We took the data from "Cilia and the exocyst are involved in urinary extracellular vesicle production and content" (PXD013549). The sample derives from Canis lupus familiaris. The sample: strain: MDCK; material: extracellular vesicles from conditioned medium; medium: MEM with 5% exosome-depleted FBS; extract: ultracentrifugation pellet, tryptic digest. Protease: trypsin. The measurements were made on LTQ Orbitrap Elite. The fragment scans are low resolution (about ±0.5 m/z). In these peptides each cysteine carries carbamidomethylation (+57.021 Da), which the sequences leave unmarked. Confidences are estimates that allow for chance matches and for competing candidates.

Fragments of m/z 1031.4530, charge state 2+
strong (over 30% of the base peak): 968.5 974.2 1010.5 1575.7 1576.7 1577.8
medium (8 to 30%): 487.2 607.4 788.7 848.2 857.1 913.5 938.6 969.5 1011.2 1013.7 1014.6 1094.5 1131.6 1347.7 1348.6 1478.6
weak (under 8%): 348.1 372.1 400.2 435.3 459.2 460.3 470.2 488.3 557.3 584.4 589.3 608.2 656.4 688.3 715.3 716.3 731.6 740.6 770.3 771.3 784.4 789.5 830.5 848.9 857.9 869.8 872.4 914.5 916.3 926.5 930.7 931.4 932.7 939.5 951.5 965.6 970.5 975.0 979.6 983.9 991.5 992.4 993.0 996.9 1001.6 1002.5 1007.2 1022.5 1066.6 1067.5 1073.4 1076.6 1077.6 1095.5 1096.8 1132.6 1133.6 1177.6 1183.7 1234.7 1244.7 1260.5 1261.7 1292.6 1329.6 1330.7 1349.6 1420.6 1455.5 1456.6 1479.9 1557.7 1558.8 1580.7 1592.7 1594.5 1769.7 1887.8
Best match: DAYHPMSEYPTYHTHGR
How sure: firm, 99%
Molecular formula: C91H124N26O28S; Theoretical neutral mass: 2060.8799 Da; Bonds covered: 13 of 16; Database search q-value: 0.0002
Fragment ions: 459.2 (a4) | 487.2 (b4) | 488.3 (b4 M+1) | 584.4 (b5) | 589.3 (y5-18) | 607.4 (y5) | 608.2 (y5 M+1) | 715.3 (b6) | 716.3 (b6 M+1) | 770.3 (y6) | 784.4 (b7-18) | 788.7 (y13(2+)) | 848.2 (y14-18(2+)) | 857.1 (y14(2+)) | 913.5 (b8-18) | 914.5 (b8-18 M+1) | 931.4 (b8) | 938.6 (y15(2+)) | 951.5 (y8-17) | 968.5 (y8) | 969.5 (y8 M+1) | 974.2 (y16(2+)) | 1022.5 (precursor-18(2+)) | 1094.5 (b9) | 1095.5 (b9 M+1) | 1131.6 (y9) | 1132.6 (y9 M+1) | 1260.5 (y10) | 1292.6 (b11) | 1329.6 (y11-18) | 1330.7 (y11-17) | 1347.7 (y11) | 1348.6 (y11 M+1) | 1455.5 (b12) | 1478.6 (y12) | 1557.7 (y13-18) | 1575.7 (y13) | 1576.7 (y13 M+1) | 1592.7 (b13) | 1887.8 (b16)